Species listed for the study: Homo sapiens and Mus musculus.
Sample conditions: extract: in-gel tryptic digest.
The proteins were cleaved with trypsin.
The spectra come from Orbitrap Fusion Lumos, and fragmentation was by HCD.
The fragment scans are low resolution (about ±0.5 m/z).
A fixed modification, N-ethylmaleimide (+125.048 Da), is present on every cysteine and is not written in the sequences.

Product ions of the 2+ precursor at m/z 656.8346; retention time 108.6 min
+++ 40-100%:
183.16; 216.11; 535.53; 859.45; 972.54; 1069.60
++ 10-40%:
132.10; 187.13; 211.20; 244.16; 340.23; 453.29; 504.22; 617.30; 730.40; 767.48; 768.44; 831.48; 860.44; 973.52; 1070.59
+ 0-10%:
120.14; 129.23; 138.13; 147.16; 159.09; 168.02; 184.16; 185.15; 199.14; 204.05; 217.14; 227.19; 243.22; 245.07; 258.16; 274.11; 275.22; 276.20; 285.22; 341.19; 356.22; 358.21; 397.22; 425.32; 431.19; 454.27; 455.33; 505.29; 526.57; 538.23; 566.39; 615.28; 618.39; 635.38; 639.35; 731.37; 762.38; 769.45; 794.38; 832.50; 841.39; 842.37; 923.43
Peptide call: GWPLELLCEK - 70%; alternatively GWPLELICEK - 30%
These differ only by I and L, which have the same mass.
Observed mass: 1311.655 Da
Fragment matches for the first candidate:
m/z 147.16: y1
m/z 276.20: y2
m/z 504.22: y3
m/z 617.30: y4
m/z 730.40: y5
m/z 859.45: y6
m/z 972.54: y7
m/z 1069.60: y8
m/z 535.53: y8²⁺
m/z 244.16: b2
m/z 341.19: b3
m/z 454.27: b4
m/z 129.23: y1-H2O
m/z 258.16: y2-H2O
m/z 841.39: y6-H2O
m/z 216.11: a2
m/z 159.09: imm. W
m/z 505.29: y3+i
m/z 618.39: y4+i
m/z 731.37: y5+i
m/z 860.44: y6+i
m/z 973.52: y7+i
m/z 1070.59: y8+i